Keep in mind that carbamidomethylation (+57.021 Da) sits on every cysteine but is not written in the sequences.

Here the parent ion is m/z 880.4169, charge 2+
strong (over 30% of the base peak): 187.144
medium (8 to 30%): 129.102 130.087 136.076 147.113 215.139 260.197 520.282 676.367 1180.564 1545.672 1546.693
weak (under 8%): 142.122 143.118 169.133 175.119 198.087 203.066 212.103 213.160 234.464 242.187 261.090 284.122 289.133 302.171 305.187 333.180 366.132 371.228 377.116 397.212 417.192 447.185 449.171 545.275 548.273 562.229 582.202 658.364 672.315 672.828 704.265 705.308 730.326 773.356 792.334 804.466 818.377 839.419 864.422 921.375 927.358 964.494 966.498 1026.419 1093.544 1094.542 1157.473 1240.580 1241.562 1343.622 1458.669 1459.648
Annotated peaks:
y1 147.113
y2 260.197
y4 520.282
y6 676.367
y7 804.466
y8 964.494
y9 1093.544
y10 1180.564
y11 1343.622
y11++ 672.315
y12 1458.669
y13 1545.672
y13++ 773.356
b2 215.139
b3 302.171
b4 417.192
y1-H2O 129.102
y1-NH3 130.087
y2-H2O 242.187
y3-H2O 371.228
y6-H2O 658.364
b10-H2O++ 562.229
a2 187.144
int SD 203.066
int ME 261.090
int CK 289.133
int SDY 366.132
imm Y 136.076
y9 isotope 1094.542
Putative IDs:
#1 TISDYSECKGVMEIK - very high
Modifications: only the fixed ones
Elemental formula: C74H122N18O27S2
From protein: Myeloid cell nuclear differentiation antigen (MNDA, P41218)
Taxon: Homo sapiens
Residues whose order the peaks leave open: T1-I2, G10-V11, M12-E13

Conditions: Taxonomy: Homo sapiens. Recorded for this sample: material: lung tissue; clinical group: lung squamous cell carcinoma tumor; method: label-free LC-MS/MS, Q Exactive, basic reversed-phase fractionation; fraction: bRPLC fraction 10. Precursor fragmentation: HCD.